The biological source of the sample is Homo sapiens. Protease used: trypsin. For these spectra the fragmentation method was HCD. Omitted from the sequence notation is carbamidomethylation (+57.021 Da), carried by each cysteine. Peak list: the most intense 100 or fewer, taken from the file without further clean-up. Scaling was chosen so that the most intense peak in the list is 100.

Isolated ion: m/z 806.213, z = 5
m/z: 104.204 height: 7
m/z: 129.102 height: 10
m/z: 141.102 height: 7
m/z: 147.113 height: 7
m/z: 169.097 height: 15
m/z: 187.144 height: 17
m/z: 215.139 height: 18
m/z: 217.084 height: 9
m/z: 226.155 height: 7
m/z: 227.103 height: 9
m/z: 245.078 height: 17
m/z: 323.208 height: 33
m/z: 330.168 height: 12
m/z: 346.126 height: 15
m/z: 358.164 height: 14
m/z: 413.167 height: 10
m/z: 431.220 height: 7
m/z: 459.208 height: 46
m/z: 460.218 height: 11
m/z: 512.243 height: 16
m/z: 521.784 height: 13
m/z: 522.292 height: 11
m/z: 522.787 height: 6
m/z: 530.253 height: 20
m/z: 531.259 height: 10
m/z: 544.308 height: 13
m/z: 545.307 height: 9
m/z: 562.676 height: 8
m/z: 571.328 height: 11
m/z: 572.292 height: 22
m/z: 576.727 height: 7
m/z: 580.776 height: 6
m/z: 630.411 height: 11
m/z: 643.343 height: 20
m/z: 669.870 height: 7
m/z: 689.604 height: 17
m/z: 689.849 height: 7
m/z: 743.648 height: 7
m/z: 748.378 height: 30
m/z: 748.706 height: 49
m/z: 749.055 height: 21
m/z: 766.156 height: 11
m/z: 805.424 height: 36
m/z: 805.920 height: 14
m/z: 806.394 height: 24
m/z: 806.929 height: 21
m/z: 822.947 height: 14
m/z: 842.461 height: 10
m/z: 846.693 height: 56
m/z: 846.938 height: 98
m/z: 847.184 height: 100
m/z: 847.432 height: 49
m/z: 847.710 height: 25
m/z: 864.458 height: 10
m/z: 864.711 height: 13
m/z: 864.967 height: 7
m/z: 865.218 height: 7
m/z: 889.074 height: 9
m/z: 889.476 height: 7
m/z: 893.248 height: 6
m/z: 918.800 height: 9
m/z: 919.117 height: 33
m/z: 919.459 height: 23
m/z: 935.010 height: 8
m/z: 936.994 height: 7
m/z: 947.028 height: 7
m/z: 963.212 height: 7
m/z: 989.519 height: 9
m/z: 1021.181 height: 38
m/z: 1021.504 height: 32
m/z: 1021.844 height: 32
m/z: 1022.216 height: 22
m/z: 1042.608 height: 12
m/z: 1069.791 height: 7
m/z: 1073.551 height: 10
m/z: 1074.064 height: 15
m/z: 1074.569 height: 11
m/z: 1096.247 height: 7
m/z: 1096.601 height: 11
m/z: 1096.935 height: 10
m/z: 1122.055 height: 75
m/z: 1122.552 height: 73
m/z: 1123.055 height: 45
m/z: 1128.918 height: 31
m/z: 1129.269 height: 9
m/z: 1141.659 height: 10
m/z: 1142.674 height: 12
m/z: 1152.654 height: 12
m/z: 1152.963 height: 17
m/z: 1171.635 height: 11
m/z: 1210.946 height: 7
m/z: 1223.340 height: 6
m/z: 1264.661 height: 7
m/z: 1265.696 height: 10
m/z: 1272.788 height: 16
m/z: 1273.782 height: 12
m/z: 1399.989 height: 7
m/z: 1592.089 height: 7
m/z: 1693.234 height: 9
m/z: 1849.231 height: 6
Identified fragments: y1 147.113, y19 2+ 1122.055, y19 3+ 748.378, y24 3+ 918.800, y27 3+ 1021.181, y29 3+ 1096.247, b2 215.139, b3 330.168, b4 459.208, b5 572.292, b6 643.343, b19 2+ 989.519, y1-H2O 129.102, b11-H2O 2+ 571.328, a2 187.144, internal-PPK 323.208, internal-TDE 346.126, internal-DEL 358.164, internal-PEGE 413.167, y19 3+ iso1 748.706, y19 2+ iso1 1122.552, y19 2+ iso2 1123.055
Sequences that fit:
* LTDELAPPKPPLPEGEVPPPRPPPPEEKDEEFPEQK selected as M+1 (fairly high, 90%)
PTMs: none | Monoisotopic mass: 4025.0310 Da | Share of listed intensity explained: 32% | Backbone bonds with an ion: 11 of 35 | Species: Homo sapiens